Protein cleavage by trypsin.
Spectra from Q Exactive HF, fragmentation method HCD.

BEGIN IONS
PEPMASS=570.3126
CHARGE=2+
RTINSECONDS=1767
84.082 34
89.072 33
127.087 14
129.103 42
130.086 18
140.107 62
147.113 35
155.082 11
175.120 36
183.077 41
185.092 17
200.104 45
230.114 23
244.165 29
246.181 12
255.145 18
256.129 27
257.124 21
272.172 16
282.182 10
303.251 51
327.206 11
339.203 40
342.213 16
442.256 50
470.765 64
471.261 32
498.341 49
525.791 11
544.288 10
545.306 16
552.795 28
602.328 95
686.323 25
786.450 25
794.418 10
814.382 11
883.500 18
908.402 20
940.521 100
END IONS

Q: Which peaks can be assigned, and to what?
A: 147.113 -> y(1), 246.181 -> y(2), 545.306 -> y(6), 602.328 -> y(7), 786.450 -> y(8), 883.500 -> y(9), 442.256 -> y(9)^2+, 940.521 -> y(10), 470.765 -> y(10)^2+, 200.104 -> b(2), 257.124 -> b(3), 129.103 -> y(1)-H2O, 130.086 -> y(1)-NH3, 471.261 -> y(5)-NH3, 183.077 -> b(2)-NH3, 127.087 -> int GP-CO, 155.082 -> int GP, 282.182 -> int PK(+56.03), 339.203 -> int GPK(+56.03), 84.082 -> imm K-NH3

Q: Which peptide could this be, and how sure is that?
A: AQGPK(+56.03)GGGNAVK
Posterior probability: 90%